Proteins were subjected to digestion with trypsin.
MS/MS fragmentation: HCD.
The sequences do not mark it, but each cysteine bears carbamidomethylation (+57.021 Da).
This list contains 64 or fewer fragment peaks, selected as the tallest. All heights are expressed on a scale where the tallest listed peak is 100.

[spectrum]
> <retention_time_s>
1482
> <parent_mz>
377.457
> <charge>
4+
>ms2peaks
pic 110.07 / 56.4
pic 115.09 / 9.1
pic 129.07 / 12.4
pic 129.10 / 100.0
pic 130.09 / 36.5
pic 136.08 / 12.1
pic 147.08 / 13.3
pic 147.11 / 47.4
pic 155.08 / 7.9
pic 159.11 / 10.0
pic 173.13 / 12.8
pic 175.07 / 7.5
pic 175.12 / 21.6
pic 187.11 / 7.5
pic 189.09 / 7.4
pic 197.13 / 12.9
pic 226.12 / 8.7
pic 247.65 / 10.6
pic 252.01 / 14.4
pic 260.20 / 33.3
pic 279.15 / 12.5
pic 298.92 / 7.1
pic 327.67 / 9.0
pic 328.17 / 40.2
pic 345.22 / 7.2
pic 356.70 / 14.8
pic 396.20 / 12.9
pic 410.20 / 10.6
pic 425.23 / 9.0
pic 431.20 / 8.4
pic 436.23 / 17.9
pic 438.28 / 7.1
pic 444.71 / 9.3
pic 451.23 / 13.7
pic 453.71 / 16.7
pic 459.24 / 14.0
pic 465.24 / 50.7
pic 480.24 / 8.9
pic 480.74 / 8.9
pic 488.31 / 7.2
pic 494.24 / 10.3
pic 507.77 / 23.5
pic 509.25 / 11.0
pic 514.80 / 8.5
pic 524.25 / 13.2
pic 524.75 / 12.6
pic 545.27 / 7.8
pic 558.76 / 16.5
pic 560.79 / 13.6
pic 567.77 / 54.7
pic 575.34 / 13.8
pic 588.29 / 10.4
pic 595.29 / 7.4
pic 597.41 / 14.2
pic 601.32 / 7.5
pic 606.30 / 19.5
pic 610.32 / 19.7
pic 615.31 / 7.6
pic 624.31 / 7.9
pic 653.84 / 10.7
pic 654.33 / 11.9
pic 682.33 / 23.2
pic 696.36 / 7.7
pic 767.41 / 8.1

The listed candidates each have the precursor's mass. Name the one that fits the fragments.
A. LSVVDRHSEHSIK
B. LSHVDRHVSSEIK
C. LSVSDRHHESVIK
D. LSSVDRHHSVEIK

It is D, LSSVDRHHSVEIK. Match counts for b and y ions: 6 for A, 6 for B, 10 for C and 12 for D.

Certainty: 99%
Annotation: 110.07 [immonium H] | 129.10 [y1-H2O] | 130.09 [y1-NH3] | 147.11 [y1] | 173.13 [a2] | 260.20 [y2] | 356.70 [y6++] | 425.23 [y7++] | 436.23 [y11+++] | 465.24 [y12+++] | 488.31 [y4] | 560.79 [y9++] | 575.34 [y5] | 601.32 [y10-H2O++] | 610.32 [y10++] | 615.31 [b11-H2O++] | 624.31 [b11++] | 653.84 [y11++]